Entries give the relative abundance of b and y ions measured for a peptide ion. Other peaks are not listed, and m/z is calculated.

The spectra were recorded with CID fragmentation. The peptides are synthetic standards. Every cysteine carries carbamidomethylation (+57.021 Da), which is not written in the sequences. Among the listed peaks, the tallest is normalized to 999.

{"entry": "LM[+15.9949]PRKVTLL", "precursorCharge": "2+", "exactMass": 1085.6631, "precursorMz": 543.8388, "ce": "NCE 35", "mz_array": [245.186, 261.127, 287.202, 346.234, 365.253, 371.226, 413.779, 421.749, 445.302, 478.292, 487.297, 514.281, 573.397, 642.376, 729.498, 741.444, 826.551, 842.492, 955.576, 973.586], "intensity_array": [87, 249, 25, 29, 5, 44, 264, 92, 14, 475, 999, 24, 15, 42, 12, 212, 811, 112, 31, 7], "ion": ["y2", "b2", "y5²⁺", "y3", "y6²⁺", "b6²⁺", "y7²⁺", "b7²⁺", "y4", "b8²⁺", "y8²⁺", "b4", "y5", "b5", "y6", "b6", "y7", "b7", "b8", "y8"]}

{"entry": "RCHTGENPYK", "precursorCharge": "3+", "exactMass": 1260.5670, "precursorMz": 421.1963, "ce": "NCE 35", "mz_array": [147.113, 159.073, 204.118, 227.603, 261.140, 278.126, 306.637, 310.176, 317.139, 325.661, 354.172, 371.158, 404.695, 407.229, 428.180, 454.198, 473.225, 476.706, 521.272, 553.240, 555.246, 558.238, 612.267, 650.314, 707.336, 741.310, 808.384, 855.353, 945.442, 952.405, 1105.473], "intensity_array": [221, 86, 58, 160, 23, 999, 123, 80, 131, 70, 22, 233, 832, 298, 443, 724, 61, 573, 215, 22, 46, 402, 14, 78, 330, 15, 124, 54, 4, 2, 4], "ion": ["y1", "b2²⁺", "y3²⁺", "b3²⁺", "y4²⁺", "b4²⁺", "b5²⁺", "y2", "b2", "y5²⁺", "y6²⁺", "b6²⁺", "y7²⁺", "y3", "b7²⁺", "b3", "y8²⁺", "b8²⁺", "y4", "y9²⁺", "b4", "b9²⁺", "b5", "y5", "y6", "b6", "y7", "b7", "y8", "b8", "y9"]}

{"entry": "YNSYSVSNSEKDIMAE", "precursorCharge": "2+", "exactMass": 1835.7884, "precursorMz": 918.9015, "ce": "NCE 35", "mz_array": [278.114, 350.138, 365.146, 461.713, 463.222, 528.209, 562.250, 578.249, 615.241, 630.281, 655.301, 687.794, 706.344, 714.309, 744.336, 780.348, 801.341, 809.856, 835.387, 837.370, 845.375, 922.419, 1002.416, 1036.462, 1123.494, 1131.459, 1222.562, 1259.554, 1309.594, 1374.581, 1472.657, 1487.665, 1559.689, 1618.705, 1689.742], "intensity_array": [23, 130, 57, 36, 28, 44, 23, 21, 55, 87, 196, 178, 211, 152, 260, 267, 557, 304, 226, 245, 999, 45, 43, 130, 473, 84, 105, 65, 226, 117, 64, 623, 66, 212, 13], "ion": ["b2", "y3", "b3", "y8²⁺", "y4", "b4", "y10²⁺", "y5", "b5", "b11²⁺", "y12²⁺", "b12²⁺", "y6", "b6", "b13²⁺", "y14²⁺", "b7", "b14²⁺", "y7", "y15²⁺", "b15²⁺", "y8", "b9", "y9", "y10", "b10", "y11", "b11", "y12", "b12", "y13", "b13", "y14", "b14", "b15"]}

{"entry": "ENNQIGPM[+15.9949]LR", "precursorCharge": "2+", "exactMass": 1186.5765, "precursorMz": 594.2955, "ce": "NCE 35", "mz_array": [175.119, 244.093, 288.203, 295.160, 358.136, 415.731, 435.238, 472.753, 486.194, 529.774, 532.291, 589.313, 599.278, 656.300, 702.397, 753.353, 830.455, 900.388, 944.498, 1013.472, 1058.541], "intensity_array": [32, 29, 80, 8, 31, 22, 32, 81, 127, 27, 633, 999, 19, 77, 640, 2, 83, 22, 58, 38, 5], "ion": ["y1", "b2", "y2", "y5²⁺", "b3", "y7²⁺", "y3", "y8²⁺", "b4", "y9²⁺", "y4", "y5", "b5", "b6", "y6", "b7", "y7", "b8", "y8", "b9", "y9"]}

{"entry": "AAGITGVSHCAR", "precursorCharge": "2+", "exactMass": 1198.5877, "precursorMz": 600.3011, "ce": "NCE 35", "mz_array": [175.119, 200.103, 246.156, 313.187, 365.177, 393.687, 406.187, 414.235, 444.211, 471.256, 477.727, 500.753, 513.245, 529.264, 543.246, 564.783, 570.325, 630.278, 657.357, 729.346, 786.368, 794.416, 887.415, 954.446, 1000.499, 1025.483, 1057.521], "intensity_array": [19, 62, 25, 66, 13, 35, 161, 93, 429, 99, 15, 116, 8, 579, 293, 164, 183, 691, 55, 179, 698, 68, 999, 40, 13, 48, 32], "ion": ["y1", "b3", "y2", "b4", "y6²⁺", "y7²⁺", "y3", "b5", "y8²⁺", "b6", "b10²⁺", "y9²⁺", "b11²⁺", "y10²⁺", "y4", "y11²⁺", "b7", "y5", "b8", "y6", "y7", "b9", "y8", "b10", "y9", "b11", "y10"]}

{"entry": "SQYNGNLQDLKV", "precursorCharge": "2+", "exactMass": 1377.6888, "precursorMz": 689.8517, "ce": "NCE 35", "mz_array": [216.098, 246.181, 358.221, 359.265, 379.161, 415.243, 474.292, 493.204, 550.226, 582.306, 602.351, 631.312, 646.336, 664.269, 715.435, 777.353, 829.478, 886.499, 905.411, 1000.542, 1020.438, 1133.522, 1163.605, 1261.617], "intensity_array": [280, 448, 11, 274, 188, 2, 496, 118, 63, 321, 359, 38, 66, 131, 221, 157, 111, 475, 145, 554, 288, 495, 999, 4], "ion": ["b2", "y2", "y6²⁺", "y3", "b3", "y7²⁺", "y4", "b4", "b5", "y10²⁺", "y5", "b11²⁺", "y11²⁺", "b6", "y6", "b7", "y7", "y8", "b8", "y9", "b9", "b10", "y10", "b11"]}

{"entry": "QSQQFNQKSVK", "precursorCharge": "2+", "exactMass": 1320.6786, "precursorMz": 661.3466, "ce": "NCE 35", "mz_array": [246.181, 295.187, 333.213, 344.156, 352.208, 461.308, 472.215, 489.772, 495.244, 538.760, 553.801, 588.294, 589.367, 597.317, 619.283, 703.410, 733.326, 850.478, 861.385, 978.537, 989.480, 1076.512, 1106.595, 1175.580, 1193.627], "intensity_array": [130, 30, 350, 151, 84, 184, 148, 170, 71, 168, 811, 361, 433, 999, 559, 376, 63, 464, 136, 228, 103, 74, 47, 608, 142], "ion": ["y2", "y5²⁺", "y3", "b3", "y6²⁺", "y4", "b4", "y8²⁺", "b8²⁺", "b9²⁺", "y9²⁺", "b10²⁺", "y5", "y10²⁺", "b5", "y6", "b6", "y7", "b7", "y8", "b8", "b9", "y9", "b10", "y10"]}

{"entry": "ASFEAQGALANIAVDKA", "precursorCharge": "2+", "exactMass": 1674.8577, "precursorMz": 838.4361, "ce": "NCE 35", "mz_array": [306.145, 333.177, 401.227, 432.245, 435.187, 493.287, 503.282, 506.225, 521.798, 616.366, 621.346, 634.283, 685.867, 691.305, 730.409, 759.402, 762.342, 793.912, 801.446, 875.426, 914.531, 946.463, 985.568, 1042.589, 1060.506, 1170.648, 1173.590, 1241.685, 1244.627, 1343.695, 1370.727, 1458.722, 1517.796], "intensity_array": [11, 180, 5, 172, 79, 9, 356, 95, 8, 245, 26, 173, 24, 65, 475, 168, 180, 259, 685, 236, 518, 242, 268, 999, 105, 385, 357, 336, 216, 333, 73, 137, 6], "ion": ["b3", "y3", "y8²⁺", "y4", "b4", "y10²⁺", "y5", "b5", "y11²⁺", "y6", "y13²⁺", "b6", "y14²⁺", "b7", "y7", "y15²⁺", "b8", "b16²⁺", "y8", "b9", "y9", "b10", "y10", "y11", "b11", "y12", "b12", "y13", "b13", "b14", "y14", "b15", "y15"]}